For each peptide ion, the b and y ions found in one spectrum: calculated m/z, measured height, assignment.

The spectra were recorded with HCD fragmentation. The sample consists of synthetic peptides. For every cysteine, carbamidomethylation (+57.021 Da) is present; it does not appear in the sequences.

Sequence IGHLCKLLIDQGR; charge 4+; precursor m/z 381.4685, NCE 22
m/z: 175.119 Int.: 20 = y1
m/z: 180.603 Int.: 20 = y3^2
m/z: 232.140 Int.: 300 = y2
m/z: 238.117 Int.: 30 = y4^2
m/z: 294.659 Int.: 10 = y5^2
m/z: 308.172 Int.: 70 = b3
m/z: 350.216 Int.: 10 = b9^3
m/z: 355.194 Int.: 40 = b6^2
m/z: 360.199 Int.: 310 = y3
m/z: 388.558 Int.: 100 = b10^3
m/z: 411.736 Int.: 140 = b7^2
m/z: 421.256 Int.: 20 = b4
m/z: 451.587 Int.: 20 = y11^3
m/z: 468.278 Int.: 250 = b8^2
m/z: 470.594 Int.: 999 = y12^3
m/z: 471.790 Int.: 10 = y8^2
m/z: 475.226 Int.: 400 = y4
m/z: 524.820 Int.: 70 = b9^2
m/z: 551.805 Int.: 50 = y9^2
m/z: 581.286 Int.: 20 = b5
m/z: 582.334 Int.: 100 = b10^2
m/z: 588.310 Int.: 100 = y5
m/z: 608.348 Int.: 80 = y10^2
m/z: 701.394 Int.: 40 = y6
m/z: 709.381 Int.: 40 = b6
m/z: 822.465 Int.: 60 = b7
m/z: 935.549 Int.: 30 = b8

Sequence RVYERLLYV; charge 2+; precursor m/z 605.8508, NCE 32
m/z: 118.086 Int.: 210 = y1
m/z: 256.177 Int.: 123 = b2
m/z: 281.150 Int.: 999 = y2
m/z: 352.696 Int.: 946 = b5^2
m/z: 409.238 Int.: 298 = b6^2
m/z: 419.240 Int.: 210 = b3
m/z: 465.780 Int.: 526 = b7^2
m/z: 547.311 Int.: 946 = b8^2
m/z: 663.419 Int.: 438 = y5
m/z: 792.461 Int.: 123 = y6
m/z: 955.525 Int.: 981 = y7
m/z: 1054.593 Int.: 824 = y8

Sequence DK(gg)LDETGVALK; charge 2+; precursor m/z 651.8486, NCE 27
m/z: 147.113 Int.: 140 = y1
m/z: 260.197 Int.: 100 = y2
m/z: 331.234 Int.: 150 = y3
m/z: 358.172 Int.: 250 = b2
m/z: 471.256 Int.: 220 = b3
m/z: 487.324 Int.: 80 = y5
m/z: 586.283 Int.: 80 = b4
m/z: 588.372 Int.: 130 = y6
m/z: 594.335 Int.: 270 = y10^2
m/z: 715.326 Int.: 40 = b5
m/z: 717.414 Int.: 160 = y7
m/z: 816.373 Int.: 30 = b6
m/z: 832.441 Int.: 609 = y8
m/z: 873.395 Int.: 30 = b7
m/z: 945.525 Int.: 999 = y9
m/z: 972.463 Int.: 80 = b8
m/z: 1043.500 Int.: 60 = b9
m/z: 1156.584 Int.: 70 = b10

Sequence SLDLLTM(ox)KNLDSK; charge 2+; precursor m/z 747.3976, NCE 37
m/z: 147.113 Int.: 90 = y1
m/z: 201.123 Int.: 490 = b2
m/z: 234.145 Int.: 370 = y2
m/z: 316.150 Int.: 999 = b3
m/z: 349.172 Int.: 90 = y3
m/z: 426.218 Int.: 10 = y7^2
m/z: 429.234 Int.: 120 = b4
m/z: 462.256 Int.: 50 = y4
m/z: 476.742 Int.: 20 = y8^2
m/z: 533.284 Int.: 20 = y9^2
m/z: 542.318 Int.: 20 = b5
m/z: 576.299 Int.: 150 = y5
m/z: 647.340 Int.: 10 = y11^2
m/z: 704.394 Int.: 110 = y6
m/z: 851.429 Int.: 40 = y7
m/z: 952.477 Int.: 120 = y8
m/z: 1065.561 Int.: 60 = y9
m/z: 1178.645 Int.: 10 = y10
m/z: 1293.672 Int.: 20 = y11

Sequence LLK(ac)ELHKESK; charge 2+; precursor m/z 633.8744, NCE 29
m/z: 147.113 Int.: 380 = y1
m/z: 227.175 Int.: 250 = b2
m/z: 234.145 Int.: 549 = y2
m/z: 363.187 Int.: 80 = y3
m/z: 397.281 Int.: 360 = b3
m/z: 491.282 Int.: 220 = y4
m/z: 517.306 Int.: 50 = b8^2
m/z: 520.790 Int.: 999 = y8^2
m/z: 526.324 Int.: 220 = b4
m/z: 560.822 Int.: 90 = b9^2
m/z: 577.332 Int.: 699 = y9^2
m/z: 628.341 Int.: 400 = y5
m/z: 741.425 Int.: 360 = y6
m/z: 776.466 Int.: 190 = b6
m/z: 870.468 Int.: 589 = y7
m/z: 904.561 Int.: 170 = b7
m/z: 1033.604 Int.: 370 = b8
m/z: 1040.573 Int.: 899 = y8

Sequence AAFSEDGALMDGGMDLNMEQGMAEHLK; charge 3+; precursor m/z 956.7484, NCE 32
m/z: 143.081 Int.: 370 = b2
m/z: 147.113 Int.: 200 = y1
m/z: 260.197 Int.: 250 = y2
m/z: 290.150 Int.: 390 = b3
m/z: 377.182 Int.: 220 = b4
m/z: 397.256 Int.: 719 = y3
m/z: 506.225 Int.: 40 = b5
m/z: 521.753 Int.: 30 = y9^2
m/z: 526.298 Int.: 330 = y4
m/z: 597.336 Int.: 589 = y5
m/z: 621.251 Int.: 90 = b6
m/z: 644.295 Int.: 90 = y11^2
m/z: 678.273 Int.: 70 = b7
m/z: 700.837 Int.: 30 = y12^2
m/z: 728.376 Int.: 240 = y6
m/z: 749.310 Int.: 160 = b8
m/z: 758.350 Int.: 100 = y13^2
m/z: 785.397 Int.: 999 = y7
m/z: 852.381 Int.: 50 = y15^2
m/z: 862.394 Int.: 110 = b9
m/z: 880.892 Int.: 190 = y16^2
m/z: 913.456 Int.: 430 = y8
m/z: 938.405 Int.: 140 = y17^2
m/z: 993.435 Int.: 40 = b10
m/z: 1003.926 Int.: 160 = y18^2
m/z: 1042.499 Int.: 719 = y9
m/z: 1060.468 Int.: 190 = y19^2
m/z: 1095.986 Int.: 30 = y20^2
m/z: 1124.497 Int.: 110 = y21^2
m/z: 1173.539 Int.: 569 = y10
m/z: 1182.010 Int.: 80 = y22^2
m/z: 1222.505 Int.: 40 = b13
m/z: 1246.532 Int.: 50 = y23^2
m/z: 1287.582 Int.: 589 = y11
m/z: 1290.048 Int.: 40 = y24^2
m/z: 1400.666 Int.: 290 = y12
m/z: 1515.693 Int.: 280 = y13
m/z: 1646.734 Int.: 80 = y14
m/z: 1703.755 Int.: 70 = y15
m/z: 1760.776 Int.: 170 = y16
m/z: 1875.803 Int.: 130 = y17

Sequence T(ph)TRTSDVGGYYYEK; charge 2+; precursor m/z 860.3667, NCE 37
m/z: 147.113 Int.: 899 = y1
m/z: 276.155 Int.: 839 = y2
m/z: 439.219 Int.: 999 = y3
m/z: 602.282 Int.: 480 = y4
m/z: 765.345 Int.: 140 = y5
m/z: 769.860 Int.: 509 = y13^2
m/z: 822.367 Int.: 130 = y6
m/z: 879.388 Int.: 240 = y7
m/z: 955.388 Int.: 50 = b9
m/z: 978.457 Int.: 280 = y8
m/z: 1093.484 Int.: 50 = y9
m/z: 1118.451 Int.: 70 = b10
m/z: 1180.516 Int.: 80 = y10
m/z: 1281.563 Int.: 120 = y11

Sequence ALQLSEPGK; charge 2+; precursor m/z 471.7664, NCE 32
m/z: 147.113 Int.: 50 = y1
m/z: 185.128 Int.: 220 = b2
m/z: 204.134 Int.: 70 = y2
m/z: 301.187 Int.: 999 = y3
m/z: 313.187 Int.: 120 = b3
m/z: 379.706 Int.: 10 = y7^2
m/z: 430.230 Int.: 40 = y4
m/z: 517.262 Int.: 180 = y5
m/z: 630.346 Int.: 200 = y6
m/z: 758.404 Int.: 120 = y7

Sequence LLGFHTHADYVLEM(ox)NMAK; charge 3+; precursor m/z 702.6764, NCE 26
m/z: 147.113 Int.: 111 = y1
m/z: 218.150 Int.: 97 = y2
m/z: 227.175 Int.: 319 = b2
m/z: 284.197 Int.: 125 = b3
m/z: 349.190 Int.: 28 = y3
m/z: 403.719 Int.: 42 = b7^2
m/z: 426.701 Int.: 125 = y7^2
m/z: 439.238 Int.: 111 = b8^2
m/z: 463.233 Int.: 42 = y4
m/z: 496.751 Int.: 541 = b9^2
m/z: 557.767 Int.: 28 = y9^2
m/z: 578.283 Int.: 846 = b10^2
m/z: 610.269 Int.: 166 = y5
m/z: 627.817 Int.: 527 = b11^2
m/z: 684.359 Int.: 180 = b12^2
m/z: 739.311 Int.: 486 = y6
m/z: 748.880 Int.: 83 = b13^2
m/z: 769.853 Int.: 28 = y13^2
m/z: 838.382 Int.: 125 = y14^2
m/z: 852.395 Int.: 902 = y7
m/z: 879.419 Int.: 97 = b15^2
m/z: 940.427 Int.: 999 = y16^2
m/z: 951.464 Int.: 194 = y8
m/z: 980.458 Int.: 28 = b17^2
m/z: 992.495 Int.: 83 = b9
m/z: 996.969 Int.: 125 = y17^2
m/z: 1114.527 Int.: 83 = y9
m/z: 1155.558 Int.: 153 = b10
m/z: 1229.554 Int.: 69 = y10
m/z: 1254.627 Int.: 97 = b11

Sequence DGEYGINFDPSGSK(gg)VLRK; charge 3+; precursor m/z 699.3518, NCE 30
m/z: 147.113 Int.: 50 = y1
m/z: 173.056 Int.: 280 = b2
m/z: 302.098 Int.: 609 = b3
m/z: 303.214 Int.: 50 = y2
m/z: 416.298 Int.: 40 = y3
m/z: 465.162 Int.: 30 = b4
m/z: 494.799 Int.: 30 = y8^2
m/z: 515.366 Int.: 40 = y4
m/z: 522.183 Int.: 120 = b5
m/z: 543.325 Int.: 899 = y9^2
m/z: 600.838 Int.: 200 = y10^2
m/z: 674.373 Int.: 290 = y11^2
m/z: 731.394 Int.: 749 = y12^2
m/z: 757.504 Int.: 40 = y5
m/z: 787.936 Int.: 220 = y13^2
m/z: 816.447 Int.: 999 = y14^2
m/z: 844.536 Int.: 40 = y6
m/z: 897.979 Int.: 549 = y15^2
m/z: 901.558 Int.: 60 = y7
m/z: 988.590 Int.: 70 = y8
m/z: 1085.643 Int.: 919 = y9
m/z: 1200.670 Int.: 180 = y10

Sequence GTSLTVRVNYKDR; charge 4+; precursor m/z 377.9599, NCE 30
m/z: 159.076 Int.: 70 = b2
m/z: 175.119 Int.: 180 = y1
m/z: 290.146 Int.: 90 = y2
m/z: 291.156 Int.: 20 = y4^2
m/z: 350.533 Int.: 10 = y8^3
m/z: 384.216 Int.: 100 = y9^3
m/z: 418.241 Int.: 60 = y3
m/z: 421.910 Int.: 40 = y10^3
m/z: 450.921 Int.: 20 = y11^3
m/z: 475.762 Int.: 50 = y7^2
m/z: 525.296 Int.: 180 = y8^2
m/z: 575.820 Int.: 999 = y9^2
m/z: 581.304 Int.: 50 = y4
m/z: 632.362 Int.: 80 = y10^2
m/z: 675.878 Int.: 10 = y11^2
m/z: 695.347 Int.: 20 = y5
m/z: 794.416 Int.: 30 = y6